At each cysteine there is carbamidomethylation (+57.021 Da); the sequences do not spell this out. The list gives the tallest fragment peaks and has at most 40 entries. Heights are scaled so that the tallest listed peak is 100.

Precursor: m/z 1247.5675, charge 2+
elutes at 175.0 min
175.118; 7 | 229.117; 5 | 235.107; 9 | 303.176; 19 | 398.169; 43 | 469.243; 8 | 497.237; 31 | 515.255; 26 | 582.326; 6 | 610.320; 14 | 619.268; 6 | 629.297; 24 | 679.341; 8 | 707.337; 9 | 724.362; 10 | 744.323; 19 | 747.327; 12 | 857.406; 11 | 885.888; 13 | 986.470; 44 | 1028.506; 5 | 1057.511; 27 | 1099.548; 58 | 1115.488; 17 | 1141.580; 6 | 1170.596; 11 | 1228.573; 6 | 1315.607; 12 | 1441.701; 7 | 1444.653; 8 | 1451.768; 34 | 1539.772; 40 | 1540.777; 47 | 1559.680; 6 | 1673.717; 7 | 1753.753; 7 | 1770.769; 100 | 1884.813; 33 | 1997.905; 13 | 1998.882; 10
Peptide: AYYVLNPNDESVEE[+14.0157]IDNPDQR (0.25); or AYYVLNPNDESVE[+14.0157]EIDNPDQR (0.20)
Marked peaks (top candidate): 175.12 = y1+; 303.18 = y2+; 515.26 = y4+; 629.30 = y5+; 744.32 = y6+; 857.41 = y7+; 1228.57 = y10+; 1315.61 = y11+; 1444.65 = y12+; 1559.68 = y13+; 1673.72 = y14+; 1770.77 = y15+; 885.89 = y15++; 1884.81 = y16+; 1997.91 = y17+; 235.11 = b2+; 398.17 = b3+; 497.24 = b4+; 610.32 = b5+; 724.36 = b6+; 1753.75 = y15-NH3+; 707.34 = b6-NH3+; 469.24 = a4+; 582.33 = a5+; 229.12 = internal-VE

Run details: The proteins had been digested by trypsin. Data were collected with HCD fragmentation on Q Exactive.